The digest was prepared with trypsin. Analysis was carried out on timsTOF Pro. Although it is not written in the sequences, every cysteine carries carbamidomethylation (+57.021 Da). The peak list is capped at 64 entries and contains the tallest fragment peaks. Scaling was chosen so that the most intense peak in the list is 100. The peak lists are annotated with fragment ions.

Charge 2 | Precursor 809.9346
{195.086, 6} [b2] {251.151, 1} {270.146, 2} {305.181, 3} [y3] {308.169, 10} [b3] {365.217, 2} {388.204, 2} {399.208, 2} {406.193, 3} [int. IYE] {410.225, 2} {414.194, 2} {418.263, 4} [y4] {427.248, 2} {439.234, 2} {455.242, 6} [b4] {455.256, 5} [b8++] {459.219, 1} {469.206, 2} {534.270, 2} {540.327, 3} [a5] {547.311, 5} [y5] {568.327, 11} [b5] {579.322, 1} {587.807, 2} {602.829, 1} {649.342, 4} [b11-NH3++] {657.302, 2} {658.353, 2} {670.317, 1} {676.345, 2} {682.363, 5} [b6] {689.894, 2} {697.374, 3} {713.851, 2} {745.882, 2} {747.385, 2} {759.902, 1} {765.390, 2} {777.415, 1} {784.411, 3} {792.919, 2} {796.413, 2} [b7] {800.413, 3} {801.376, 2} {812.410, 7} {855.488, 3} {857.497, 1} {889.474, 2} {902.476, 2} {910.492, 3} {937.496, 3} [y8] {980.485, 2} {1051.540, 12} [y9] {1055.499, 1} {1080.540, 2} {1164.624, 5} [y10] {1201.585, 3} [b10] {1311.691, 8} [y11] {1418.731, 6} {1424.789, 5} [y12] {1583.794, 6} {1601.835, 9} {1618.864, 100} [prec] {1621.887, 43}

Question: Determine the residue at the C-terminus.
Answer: It is lysine (K).

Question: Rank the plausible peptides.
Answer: GHIFLNNIYELTGK
Assignment confidence: high, 99%

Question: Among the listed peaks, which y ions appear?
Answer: y3, y4, y5, y8, y9, y10, y11 and y12.

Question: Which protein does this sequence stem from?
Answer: Protein tyrosine phosphatase (CCNA_03050, A0A0H3CC46), residues 188 to 201.

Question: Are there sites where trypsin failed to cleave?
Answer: No.